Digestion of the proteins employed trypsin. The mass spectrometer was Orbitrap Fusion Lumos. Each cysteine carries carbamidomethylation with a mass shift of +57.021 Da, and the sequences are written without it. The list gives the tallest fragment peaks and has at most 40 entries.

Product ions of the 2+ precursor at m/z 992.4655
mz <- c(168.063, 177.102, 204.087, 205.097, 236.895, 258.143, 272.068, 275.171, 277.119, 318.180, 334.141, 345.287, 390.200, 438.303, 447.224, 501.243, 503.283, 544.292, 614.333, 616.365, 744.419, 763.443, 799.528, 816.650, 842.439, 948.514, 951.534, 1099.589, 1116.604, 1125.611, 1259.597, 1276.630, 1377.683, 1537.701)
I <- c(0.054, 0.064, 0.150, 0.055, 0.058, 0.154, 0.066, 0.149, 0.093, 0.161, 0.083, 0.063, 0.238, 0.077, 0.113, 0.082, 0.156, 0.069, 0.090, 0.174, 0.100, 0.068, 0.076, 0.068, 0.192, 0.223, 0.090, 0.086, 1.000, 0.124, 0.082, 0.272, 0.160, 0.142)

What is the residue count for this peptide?
17 residues.

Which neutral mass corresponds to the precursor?
In daltons, 1982.916, from (m/z − 1.00728) × 2.

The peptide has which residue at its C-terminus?
K, lysine.

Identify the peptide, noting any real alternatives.
IGFECTCPAGFQLLDQK
Est. probability: 99%

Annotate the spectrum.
{"internal-GF-CO": 177.102, "internal-GF": 205.097, "y(2)-NH3": 258.143, "y(2)": 275.171, "internal-FE": 277.119, "b(3)": 318.180, "internal-GFE": 334.141, "y(3)": 390.200, "b(4)": 447.224, "internal-PAGFQ": 501.243, "y(4)": 503.283, "internal-PAGFQL": 614.333, "y(5)": 616.365, "y(6)": 744.419, "y(8)": 948.514, "y(10)-NH3": 1099.589, "y(10)": 1116.604, "y(11)-NH3": 1259.597, "y(11)": 1276.630, "y(12)": 1377.683, "y(13)": 1537.701}

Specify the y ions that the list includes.
y2, y3, y4, y5, y6, y8, y10, y11, y12 and y13.

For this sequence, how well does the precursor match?
Theoretical m/z 992.4688; mass error -3.3 ppm.

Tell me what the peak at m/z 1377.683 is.
m/z 1377.683: y(12), the last 12 residues (TCPAGFQLLDQK), charge 1+.